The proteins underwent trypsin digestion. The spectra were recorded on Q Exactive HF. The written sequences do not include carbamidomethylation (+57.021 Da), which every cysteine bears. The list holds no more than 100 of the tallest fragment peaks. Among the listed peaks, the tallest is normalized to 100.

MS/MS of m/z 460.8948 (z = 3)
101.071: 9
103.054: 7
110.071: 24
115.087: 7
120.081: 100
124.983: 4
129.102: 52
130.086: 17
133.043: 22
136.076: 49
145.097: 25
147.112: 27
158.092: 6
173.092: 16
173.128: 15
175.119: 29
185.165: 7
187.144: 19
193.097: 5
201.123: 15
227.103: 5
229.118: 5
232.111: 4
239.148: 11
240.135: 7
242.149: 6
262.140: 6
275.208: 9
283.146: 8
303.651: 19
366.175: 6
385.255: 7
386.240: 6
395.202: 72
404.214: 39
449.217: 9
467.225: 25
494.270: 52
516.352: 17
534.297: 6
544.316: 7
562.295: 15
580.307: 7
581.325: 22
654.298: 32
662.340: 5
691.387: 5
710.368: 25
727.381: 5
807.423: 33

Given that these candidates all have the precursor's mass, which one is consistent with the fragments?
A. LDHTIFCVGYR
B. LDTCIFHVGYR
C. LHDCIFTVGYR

It's A: LDHTIFCVGYR. A count of matched b and y ions gives 9 for A, 4 for B and 4 for C.

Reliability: 99%
Peak assignments: 110.071 = immonium H, 120.081 = immonium F, 133.043 = immonium C(cam), 136.076 = immonium Y, 158.092 = y1-NH3, 175.119 = y1, 201.123 = a2, 229.118 = b2, 366.175 = b3, 395.202 = y3, 449.217 = b4-H2O, 467.225 = b4, 494.270 = y4, 562.295 = b5-H2O, 580.307 = b5, 654.298 = y5, 727.381 = b6